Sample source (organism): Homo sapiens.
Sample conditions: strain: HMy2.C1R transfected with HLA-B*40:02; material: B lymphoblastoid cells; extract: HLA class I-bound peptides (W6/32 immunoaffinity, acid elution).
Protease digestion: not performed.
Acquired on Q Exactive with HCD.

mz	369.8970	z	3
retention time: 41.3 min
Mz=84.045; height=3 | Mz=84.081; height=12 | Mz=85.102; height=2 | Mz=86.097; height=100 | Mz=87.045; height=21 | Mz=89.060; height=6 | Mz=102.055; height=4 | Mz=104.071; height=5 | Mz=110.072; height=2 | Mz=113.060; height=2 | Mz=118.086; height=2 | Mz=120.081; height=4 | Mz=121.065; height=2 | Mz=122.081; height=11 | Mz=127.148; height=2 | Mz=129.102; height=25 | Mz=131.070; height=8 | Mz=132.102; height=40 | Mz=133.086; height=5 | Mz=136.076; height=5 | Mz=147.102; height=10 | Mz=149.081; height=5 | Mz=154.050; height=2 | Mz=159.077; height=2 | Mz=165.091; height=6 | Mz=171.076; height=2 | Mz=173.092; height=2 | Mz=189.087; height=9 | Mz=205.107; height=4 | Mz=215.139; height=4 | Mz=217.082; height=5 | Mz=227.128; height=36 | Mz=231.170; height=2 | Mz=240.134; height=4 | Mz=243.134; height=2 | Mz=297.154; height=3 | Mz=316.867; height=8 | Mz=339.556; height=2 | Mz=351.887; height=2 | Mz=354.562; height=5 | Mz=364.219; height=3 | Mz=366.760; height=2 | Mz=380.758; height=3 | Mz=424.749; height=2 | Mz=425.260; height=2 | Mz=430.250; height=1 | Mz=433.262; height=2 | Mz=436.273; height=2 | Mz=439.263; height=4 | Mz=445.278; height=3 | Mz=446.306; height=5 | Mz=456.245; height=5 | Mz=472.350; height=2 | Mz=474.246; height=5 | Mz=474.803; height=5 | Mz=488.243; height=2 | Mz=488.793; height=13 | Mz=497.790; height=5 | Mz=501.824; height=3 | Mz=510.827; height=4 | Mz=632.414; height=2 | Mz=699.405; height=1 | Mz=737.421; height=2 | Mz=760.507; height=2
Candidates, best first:
#1 SEKYKKLVL (prob. 99%)
PTMs: none; Elemental formula: C52H90N12O14; Precursor mass error: -0.7 ppm; Matched intensity: 47%; From protein: Matrin-3 (MATR3, P43243); Residues: 569-577
Fragment annotation:
84.045: Imm-E-H2O
84.081: Imm-K-NH3
86.097: Imm-L/I
102.055: Imm-E
132.102: y1+
136.076: Imm-Y
173.092: b3++
189.087: a2+
217.082: b2+
231.170: y2+
364.219: p-NH3+++
439.263: b7++
446.306: y7++
472.350: y4+
488.793: b8++
501.824: y8-H2O++
510.827: y8++